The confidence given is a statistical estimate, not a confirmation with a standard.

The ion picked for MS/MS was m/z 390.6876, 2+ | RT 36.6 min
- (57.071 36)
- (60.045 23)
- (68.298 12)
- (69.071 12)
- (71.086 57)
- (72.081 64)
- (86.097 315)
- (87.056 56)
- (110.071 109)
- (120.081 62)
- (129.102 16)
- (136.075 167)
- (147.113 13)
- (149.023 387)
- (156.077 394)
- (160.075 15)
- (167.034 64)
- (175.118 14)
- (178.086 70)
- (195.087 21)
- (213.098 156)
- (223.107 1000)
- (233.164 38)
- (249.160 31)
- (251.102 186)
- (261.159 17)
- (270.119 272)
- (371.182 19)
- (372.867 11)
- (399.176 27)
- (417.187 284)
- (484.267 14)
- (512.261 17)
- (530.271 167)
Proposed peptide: SYIFGGH (almost certain)
Mods: none; Elemental formula: C37H49N9O10; Precursor error: +0.5 ppm; Matched intensity: 78%; Backbone bonds with an ion: 5 of 6; Source protein: Large ribosomal subunit protein uL18 (RPL5, P26321); Protein's organism: Saccharomyces cerevisiae; Observed mass: 779.361 Da; Cleavage: one end was not made by the enzyme; Order taken from the database: S1-Y2
Marked peaks:
- (57.071 36) <none>
- (60.045 23) <a1>
- (68.298 12) <none>
- (69.071 12) <none>
- (71.086 57) <none>
- (72.081 64) <none>
- (86.097 315) <Imm-L/I>
- (87.056 56) <none>
- (110.071 109) <Imm-H>
- (120.081 62) <Imm-F>
- (129.102 16) <none>
- (136.075 167) <Imm-Y>
- (147.113 13) <none>
- (149.023 387) <none>
- (156.077 394) <y1>
- (160.075 15) <none>
- (167.034 64) <none>
- (175.118 14) <none>
- (178.086 70) <none>
- (195.087 21) <y2-H2O>
- (213.098 156) <y2>
- (223.107 1000) <a2>
- (233.164 38) <internal IF-CO>
- (249.160 31) <none>
- (251.102 186) <b2>
- (261.159 17) <internal IF>
- (270.119 272) <y3>
- (371.182 19) <none>
- (372.867 11) <none>
- (399.176 27) <y4-H2O>
- (417.187 284) <y4>
- (484.267 14) <none>
- (512.261 17) <none>
- (530.271 167) <y5>

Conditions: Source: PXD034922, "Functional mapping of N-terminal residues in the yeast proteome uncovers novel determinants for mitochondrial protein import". Taxonomy: Saccharomyces cerevisiae. Cleavage enzyme: trypsin. Instrument = Q Exactive; fragmentation = HCD.